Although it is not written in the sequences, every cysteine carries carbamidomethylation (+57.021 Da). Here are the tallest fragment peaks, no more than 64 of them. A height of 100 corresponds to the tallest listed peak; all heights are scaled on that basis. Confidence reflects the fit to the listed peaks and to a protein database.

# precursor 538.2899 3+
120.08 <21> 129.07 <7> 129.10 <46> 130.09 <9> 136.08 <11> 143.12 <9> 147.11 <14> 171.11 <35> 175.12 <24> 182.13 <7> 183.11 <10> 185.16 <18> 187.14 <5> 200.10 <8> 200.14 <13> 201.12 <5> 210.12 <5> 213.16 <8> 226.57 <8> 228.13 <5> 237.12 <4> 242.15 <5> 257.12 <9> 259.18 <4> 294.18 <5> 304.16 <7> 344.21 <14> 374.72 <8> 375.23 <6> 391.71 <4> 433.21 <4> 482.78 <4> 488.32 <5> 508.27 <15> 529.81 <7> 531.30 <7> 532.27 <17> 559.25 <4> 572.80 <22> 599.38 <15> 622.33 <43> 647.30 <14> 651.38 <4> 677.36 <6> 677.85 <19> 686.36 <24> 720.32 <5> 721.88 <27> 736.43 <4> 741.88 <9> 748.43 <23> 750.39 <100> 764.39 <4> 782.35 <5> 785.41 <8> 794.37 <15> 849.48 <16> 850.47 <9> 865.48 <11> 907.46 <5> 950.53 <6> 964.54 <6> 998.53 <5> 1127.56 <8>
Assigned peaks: 175.12 -> y1 +R | 531.30 -> y4 +WGI | 344.21 -> y5++ +R | 508.27 -> y8++ +NVD | 572.80 -> y9++ +E | 622.33 -> y10++ +V | 686.36 -> y11++ +Q | 721.88 -> y12++ +A | 750.39 -> y13++ +G | 171.11 -> b2 +LG | 242.15 -> b3 +A | 785.41 -> y6-NH3 | 1127.56 -> y9-NH3 | 677.36 -> y11-H2O++ | 677.85 -> y11-NH3++ | 741.88 -> y13-NH3++ | 143.12 -> a2 | 129.07 -> internal-GA | 200.10 -> internal-AQ | 200.14 -> internal-QV-CO | 228.13 -> internal-QV | 257.12 -> internal-GAQ
Best candidate: LGAQVENVDRWGIR
Confidence in the match: 99%
PTMs: none
Bonds covered: 9 of 13
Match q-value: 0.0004
Protein match: Small ribosomal subunit protein bS6 (rpsF, H9UA36)
Location: 34-47
Organism: Fervidobacterium pennivorans
Neutral mass: 1611.848 Da
Residues whose order the peaks leave open: N7-D9, W11-I13
Likely interfering peptide: EGKFDKLFDVEER (3+), giving 304.16 -> y2 | 433.21 -> y3 | 532.27 -> y4 | 647.30 -> y5 | 794.37 -> y6 | 907.46 -> y7

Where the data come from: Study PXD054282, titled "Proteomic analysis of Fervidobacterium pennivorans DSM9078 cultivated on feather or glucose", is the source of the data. Source organism: Fervidobacterium pennivorans DSM 9078. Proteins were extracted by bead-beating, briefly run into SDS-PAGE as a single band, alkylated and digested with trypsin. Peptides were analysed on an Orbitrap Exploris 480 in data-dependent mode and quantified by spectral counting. Sample conditions: strain: DSM 9078; genome: CP003260. Digest: trypsin. Instrument = Orbitrap Exploris 480.